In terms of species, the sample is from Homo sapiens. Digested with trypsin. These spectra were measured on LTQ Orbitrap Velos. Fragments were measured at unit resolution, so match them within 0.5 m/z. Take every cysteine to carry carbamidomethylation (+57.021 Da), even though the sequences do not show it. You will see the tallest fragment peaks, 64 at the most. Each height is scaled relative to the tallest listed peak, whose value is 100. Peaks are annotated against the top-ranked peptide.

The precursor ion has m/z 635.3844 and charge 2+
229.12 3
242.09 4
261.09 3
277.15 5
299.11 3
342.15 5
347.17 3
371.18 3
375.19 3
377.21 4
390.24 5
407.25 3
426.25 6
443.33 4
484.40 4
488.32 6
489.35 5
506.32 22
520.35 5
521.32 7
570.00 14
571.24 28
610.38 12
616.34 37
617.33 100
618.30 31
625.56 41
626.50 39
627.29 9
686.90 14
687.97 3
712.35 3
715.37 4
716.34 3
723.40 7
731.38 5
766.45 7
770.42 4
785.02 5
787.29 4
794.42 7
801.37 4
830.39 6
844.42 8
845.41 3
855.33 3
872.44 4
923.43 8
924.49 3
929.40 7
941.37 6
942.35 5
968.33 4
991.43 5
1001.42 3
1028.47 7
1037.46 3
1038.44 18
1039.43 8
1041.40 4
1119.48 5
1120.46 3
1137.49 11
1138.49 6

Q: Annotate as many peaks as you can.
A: 426.25 -> y3+ +FQK(+4) | 610.38 -> y5+ +AL | 723.40 -> y6+ +I | 794.42 -> y7+ +A | 923.43 -> y8+ +E | 1038.44 -> y9+ +D | 1137.49 -> y10+ +V | 347.17 -> b3+ +K(+4)VD | 731.38 -> b7+ | 844.42 -> b8+ +L | 991.43 -> b9+ +F | 261.09 -> y2-H2O+ | 521.32 -> y4-H2O+ | 845.41 -> b8+ 13C | 924.49 -> y8+ 13C | 1039.43 -> y9+ 13C | 1138.49 -> y10+ 13C

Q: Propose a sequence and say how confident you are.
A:
1. K(+4)VDEAIALFQK(+4) | 99%

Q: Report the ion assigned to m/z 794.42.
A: Ion: y7+. m/z: 794.42. Corresponds to the last 7 residues (AIALFQK), charge 1+.

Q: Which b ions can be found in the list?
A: b3, b7, b8 and b9.

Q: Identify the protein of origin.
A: Valine--tRNA ligase (VARS1, P26640), residues 1252 to 1262.

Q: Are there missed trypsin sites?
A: None.